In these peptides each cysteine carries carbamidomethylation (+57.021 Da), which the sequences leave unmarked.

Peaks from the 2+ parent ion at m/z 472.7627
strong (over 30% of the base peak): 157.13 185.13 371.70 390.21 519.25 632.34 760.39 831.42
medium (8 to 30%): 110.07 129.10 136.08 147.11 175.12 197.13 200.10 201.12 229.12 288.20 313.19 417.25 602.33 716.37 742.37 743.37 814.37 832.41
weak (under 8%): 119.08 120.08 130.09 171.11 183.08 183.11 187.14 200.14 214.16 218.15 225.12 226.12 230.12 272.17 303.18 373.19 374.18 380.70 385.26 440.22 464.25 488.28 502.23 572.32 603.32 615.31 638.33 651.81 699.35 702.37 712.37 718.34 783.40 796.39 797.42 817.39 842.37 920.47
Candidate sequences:
#1 LAQIESQR: 98%
PTMs: none
Molecular formula: C39H69N13O14
Calculated mass: 943.5087 Da
Error: +2.3 ppm
Matched intensity: 57%
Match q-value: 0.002
Precursor neutral mass: 943.511 Da
Peak assignments:
m/z 632.34: y5
m/z 519.25: y4
m/z 760.39: y6
m/z 371.70: y6-H2O++
m/z 157.13: a2
m/z 390.21: y3
m/z 185.13: b2
m/z 175.12: y1
m/z 313.19: b3
m/z 743.37: y6-NH3
m/z 200.10: int AQ
m/z 464.25: p-NH3++
m/z 303.18: y2
m/z 373.19: y3-NH3
m/z 615.31: y5-NH3
m/z 380.70: y6++

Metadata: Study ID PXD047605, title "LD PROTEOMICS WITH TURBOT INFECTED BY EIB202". Taxonomy: Scophthalmus maximus. Sample conditions: material: liver lipid droplets; time: 48 hours post-injection; treatment: PBS injection (control). Protease used: trypsin. The measurements used Q Exactive HF as the mass spectrometer and HCD for fragmentation.